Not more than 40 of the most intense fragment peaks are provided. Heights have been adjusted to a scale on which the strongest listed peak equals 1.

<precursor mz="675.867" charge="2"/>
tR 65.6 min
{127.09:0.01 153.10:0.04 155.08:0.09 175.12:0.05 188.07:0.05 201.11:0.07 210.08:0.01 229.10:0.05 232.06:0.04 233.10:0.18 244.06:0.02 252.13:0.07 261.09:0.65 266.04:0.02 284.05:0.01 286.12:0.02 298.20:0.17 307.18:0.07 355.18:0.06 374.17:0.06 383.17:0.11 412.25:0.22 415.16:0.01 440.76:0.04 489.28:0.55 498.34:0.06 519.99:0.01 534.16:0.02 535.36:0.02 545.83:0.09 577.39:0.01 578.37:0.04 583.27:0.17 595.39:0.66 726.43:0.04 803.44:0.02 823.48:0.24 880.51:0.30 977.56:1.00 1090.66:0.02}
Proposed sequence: MEIPGPMPPLIR [99%]
PTMs: none
Elemental formula: C61H103N15O15S2
Explained intensity: 85%
Cleavages seen: 8 of 11
Protein: Retinoic acid receptor gamma (RARG, P13631)
Taxon: Homo sapiens
Neutral mass: 1349.719 Da
Residues the ladder does not order: M1-E2, P9-I11
Identified fragments:
977.56  y9
595.39  y5
261.09  b2
489.28  y9++
880.51  y8
823.48  y7
412.25  y7++
233.10  a2
383.17  PGPM internal
155.08  PG internal
545.83  y10++
252.13  PGP internal
201.11  PM-CO internal
374.17  b3
498.34  y4
229.10  PM internal
175.12  y1
578.37  y5-NH3
726.43  y6
440.76  y8++
286.12  GPM internal
127.09  PG-CO internal

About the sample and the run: The sample analysed here came from Homo sapiens. Digestion of the proteins employed trypsin. How were the ions fragmented? By HCD.